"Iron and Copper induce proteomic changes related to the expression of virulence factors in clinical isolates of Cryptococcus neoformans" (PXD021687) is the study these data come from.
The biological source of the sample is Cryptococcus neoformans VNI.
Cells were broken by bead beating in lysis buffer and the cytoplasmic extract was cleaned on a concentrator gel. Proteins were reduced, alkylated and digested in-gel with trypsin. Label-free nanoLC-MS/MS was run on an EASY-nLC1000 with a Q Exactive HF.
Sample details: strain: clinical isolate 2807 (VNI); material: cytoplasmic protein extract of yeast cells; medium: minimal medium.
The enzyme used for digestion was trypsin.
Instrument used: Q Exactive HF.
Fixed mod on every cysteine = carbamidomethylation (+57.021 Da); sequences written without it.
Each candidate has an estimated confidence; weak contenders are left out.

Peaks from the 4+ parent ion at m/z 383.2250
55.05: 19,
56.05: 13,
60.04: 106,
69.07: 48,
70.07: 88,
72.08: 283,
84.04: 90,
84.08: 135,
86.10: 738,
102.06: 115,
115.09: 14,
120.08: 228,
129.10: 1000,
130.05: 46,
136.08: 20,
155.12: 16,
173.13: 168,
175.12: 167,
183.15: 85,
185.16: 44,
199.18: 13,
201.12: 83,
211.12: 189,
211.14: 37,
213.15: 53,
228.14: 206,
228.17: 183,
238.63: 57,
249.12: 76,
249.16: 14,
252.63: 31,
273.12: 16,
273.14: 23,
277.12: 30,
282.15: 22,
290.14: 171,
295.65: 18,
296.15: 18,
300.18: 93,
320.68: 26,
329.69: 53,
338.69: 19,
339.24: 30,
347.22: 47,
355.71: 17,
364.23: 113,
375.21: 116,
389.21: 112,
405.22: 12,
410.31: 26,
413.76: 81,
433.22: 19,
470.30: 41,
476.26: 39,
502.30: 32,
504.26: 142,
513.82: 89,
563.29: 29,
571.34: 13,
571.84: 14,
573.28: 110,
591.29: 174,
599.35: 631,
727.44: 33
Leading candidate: ARFESIVKPLVDR (prob. 0.99)
Elemental formula: C69H116N20O19
Calculated mass: 1528.8726 Da
Precursor mass error: -1.1 ppm
Backbone bonds with an ion: 11 of 12
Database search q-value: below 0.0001
Protein match: Iron-sulfur cluster biogenesis chaperone, mitochondrial (CNAG_05199, J9VPF5)
Protein's organism: Cryptococcus neoformans
Order not fixed by the main ion series: A1-R2
Annotated peaks:
55.05: 19 n/a,
56.05: 13 n/a,
60.04: 106 imm. S,
69.07: 48 n/a,
70.07: 88 imm. P,
72.08: 283 imm. V,
84.04: 90 imm. E-H2O,
84.08: 135 imm. K-NH3,
86.10: 738 imm. L/I,
102.06: 115 imm. E,
115.09: 14 n/a,
120.08: 228 imm. F,
129.10: 1000 n/a,
130.05: 46 n/a,
136.08: 20 n/a,
155.12: 16 n/a,
173.13: 168 SI-CO internal,
175.12: 167 y1,
183.15: 85 PL-CO internal,
185.16: 44 n/a,
199.18: 13 n/a,
201.12: 83 SI internal,
211.12: 189 b2-NH3,
211.14: 37 PL internal,
213.15: 53 n/a,
228.14: 206 b2,
228.17: 183 VK internal,
238.63: 57 n/a,
249.12: 76 FE-CO internal,
249.16: 14 n/a,
252.63: 31 b4²⁺,
273.12: 16 y2-NH3,
273.14: 23 n/a,
277.12: 30 FE internal,
282.15: 22 n/a,
290.14: 171 y2,
295.65: 18 n/a,
296.15: 18 b5²⁺,
300.18: 93 y5²⁺,
320.68: 26 n/a,
329.69: 53 n/a,
338.69: 19 n/a,
339.24: 30 KPL internal,
347.22: 47 a3,
355.71: 17 y6-NH3²⁺,
364.23: 113 y6²⁺,
375.21: 116 b3,
389.21: 112 y3,
405.22: 12 n/a,
410.31: 26 n/a,
413.76: 81 y7²⁺,
433.22: 19 RFE internal,
470.30: 41 y8²⁺,
476.26: 39 a4,
502.30: 32 y4,
504.26: 142 b4,
513.82: 89 y9²⁺,
563.29: 29 a5,
571.34: 13 b10²⁺,
571.84: 14 b10²⁺+i,
573.28: 110 b5-H2O,
591.29: 174 b5,
599.35: 631 y5,
727.44: 33 y6